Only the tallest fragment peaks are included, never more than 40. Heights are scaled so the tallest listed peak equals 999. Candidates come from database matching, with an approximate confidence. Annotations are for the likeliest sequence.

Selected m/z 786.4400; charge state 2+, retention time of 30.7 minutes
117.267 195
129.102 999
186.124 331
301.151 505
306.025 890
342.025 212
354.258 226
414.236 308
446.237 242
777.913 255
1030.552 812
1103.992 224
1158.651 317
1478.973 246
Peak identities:
mz,ion
446.237,y(4)
1030.552,y(10)
1158.651,y(11)
186.124,b(2)
301.151,b(3)
414.236,b(4)
129.102,y(1)-H2O
Peptide call: GKDIKGVSEIVQNGK
Confidence: 0.90
PTMs: none; Monoisotopic mass: 1570.8679 Da; Precursor mass error: -1.5 ppm; Intensity explained: 61%; Bonds covered: 5 of 14; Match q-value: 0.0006; Protein match: Fatty acid-binding protein, liver (FABP1, P07148); Organism: Homo sapiens

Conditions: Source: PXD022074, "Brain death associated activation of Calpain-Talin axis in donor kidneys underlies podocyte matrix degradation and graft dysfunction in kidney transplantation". The sample was obtained from Homo sapiens. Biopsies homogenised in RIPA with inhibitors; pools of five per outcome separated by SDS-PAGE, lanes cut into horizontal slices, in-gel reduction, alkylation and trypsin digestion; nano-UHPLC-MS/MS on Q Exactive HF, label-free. Recorded for this sample: run type: fraction series; material: kidney cortex biopsy, pooled; fraction: gel slice 23. Digested with trypsin. The mass spectrometer used for acquisition was Q Exactive HF.